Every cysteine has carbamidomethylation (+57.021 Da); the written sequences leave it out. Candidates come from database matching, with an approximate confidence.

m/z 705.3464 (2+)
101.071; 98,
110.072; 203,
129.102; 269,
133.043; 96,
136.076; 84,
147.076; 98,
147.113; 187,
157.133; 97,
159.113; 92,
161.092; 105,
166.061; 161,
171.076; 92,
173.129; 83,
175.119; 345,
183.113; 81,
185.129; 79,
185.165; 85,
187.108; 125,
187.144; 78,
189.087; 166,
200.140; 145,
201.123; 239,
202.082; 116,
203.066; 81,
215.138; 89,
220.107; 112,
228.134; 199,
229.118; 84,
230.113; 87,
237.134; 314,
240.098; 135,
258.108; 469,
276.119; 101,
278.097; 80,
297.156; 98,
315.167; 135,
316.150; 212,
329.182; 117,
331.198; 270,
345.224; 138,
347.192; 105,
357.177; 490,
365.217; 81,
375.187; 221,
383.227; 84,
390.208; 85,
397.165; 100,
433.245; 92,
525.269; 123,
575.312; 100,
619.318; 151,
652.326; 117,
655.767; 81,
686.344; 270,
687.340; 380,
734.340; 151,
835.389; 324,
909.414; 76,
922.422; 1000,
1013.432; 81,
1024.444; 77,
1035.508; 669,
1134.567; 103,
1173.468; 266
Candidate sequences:
1) TSSVISTDTQGASR	firm
Modifications: none
Calculated mass: 1408.6794 Da
Mass error: -0.8 ppm
Explained intensity: 50%
Backbone bonds with an ion: 9 of 13
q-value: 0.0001
From protein: Uncharacterized protein (GL50803_00137712, A8BBV7)
Species: Giardia intestinalis
Precursor neutral mass: 1408.678 Da
Order not shown by the fragments: T1-S2, T9-Q10, G11-S13
Labelled peaks:
- y1, 175.119
- y4, 390.208
- y6, 619.318
- y7, 734.340
- y8, 835.389
- y9, 922.422
- y10, 1035.508
- y11, 1134.567
- b2, 189.087
- b3, 276.119
- b4, 375.187
- b6, 575.312
- b2-H2O, 171.076
- b3-H2O, 258.108
- b4-H2O, 357.177
- a2, 161.092
- a4, 347.192
- int. SV-CO, 159.113
- int. IS-CO, 173.129
- int. IS-H2O, 183.113
- int. SV, 187.108
- int. IS, 201.123
- int. TQ, 230.113
- imm(Q), 101.071

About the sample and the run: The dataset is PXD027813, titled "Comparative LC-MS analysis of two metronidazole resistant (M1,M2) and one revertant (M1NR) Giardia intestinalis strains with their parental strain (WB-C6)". Source organism: Giardia lamblia ATCC 50803. Sample conditions: material: trophozoite cells; medium: TYI-S-33; strain: WB-C6; genotype: parental, metronidazole sensitive. Proteolytic enzyme: trypsin. Acquisition: HCD on Q Exactive Plus.